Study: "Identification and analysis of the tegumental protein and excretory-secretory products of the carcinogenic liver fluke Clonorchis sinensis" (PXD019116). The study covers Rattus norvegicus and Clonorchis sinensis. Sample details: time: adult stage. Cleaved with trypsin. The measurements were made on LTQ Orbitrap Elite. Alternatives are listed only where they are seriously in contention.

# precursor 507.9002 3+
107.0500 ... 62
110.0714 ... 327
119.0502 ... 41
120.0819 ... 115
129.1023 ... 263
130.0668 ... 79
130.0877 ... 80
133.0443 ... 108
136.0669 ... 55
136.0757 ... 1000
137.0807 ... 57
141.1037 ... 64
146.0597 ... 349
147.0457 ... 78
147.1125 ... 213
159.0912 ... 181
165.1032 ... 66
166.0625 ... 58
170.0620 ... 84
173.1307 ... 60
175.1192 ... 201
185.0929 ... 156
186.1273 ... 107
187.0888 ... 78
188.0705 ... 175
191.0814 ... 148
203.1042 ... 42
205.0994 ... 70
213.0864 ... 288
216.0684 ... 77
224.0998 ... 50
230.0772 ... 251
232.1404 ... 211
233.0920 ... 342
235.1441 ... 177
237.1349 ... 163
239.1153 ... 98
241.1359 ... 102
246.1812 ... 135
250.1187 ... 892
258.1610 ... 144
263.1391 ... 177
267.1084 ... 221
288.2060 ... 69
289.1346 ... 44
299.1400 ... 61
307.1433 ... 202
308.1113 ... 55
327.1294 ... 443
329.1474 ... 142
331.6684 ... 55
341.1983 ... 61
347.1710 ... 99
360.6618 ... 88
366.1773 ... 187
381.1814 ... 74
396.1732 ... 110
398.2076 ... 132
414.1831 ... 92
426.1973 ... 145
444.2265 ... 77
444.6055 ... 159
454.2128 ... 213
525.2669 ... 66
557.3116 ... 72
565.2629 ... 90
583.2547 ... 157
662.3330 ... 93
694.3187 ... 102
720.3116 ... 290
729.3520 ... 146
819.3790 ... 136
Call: NYPDNVVHEFC[Carbamidomethyl]K
ID confidence: 99%
Modifications: carbamidomethylation on C11; Calculated mass: 1520.6718 Da; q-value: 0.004; Protein match: Pyruvate carboxylase (CSKR_100146, A0A8T1LZE6); Residues: 660-671; Neutral mass: 1520.679 Da; Order not fixed by the main ion series: N1-V6
Explained peaks: 136.0757: imm. Y | 250.1187: a2 | 327.1294: int(PDN) | 110.0714: imm. H | 720.3116: y5 | 129.1023: y1-H2O | 454.2128: y3 | 147.1125: y1 | 307.1433: y2 | 366.1773: int(VHE) | 583.2547: y4 | 426.1973: int(PDNV) | 329.1474: int(DNV) | 819.3790: y6 | 120.0819: imm. F | 133.0443: imm. C(cam) | 347.1710: a3 | 565.2629: y9-H2O++ | 360.6618: y5++ | 130.0877: y1-NH3 | 525.2669: int(PDNVV) | 137.0807: imm. Y 13C | 289.1346: y2-H2O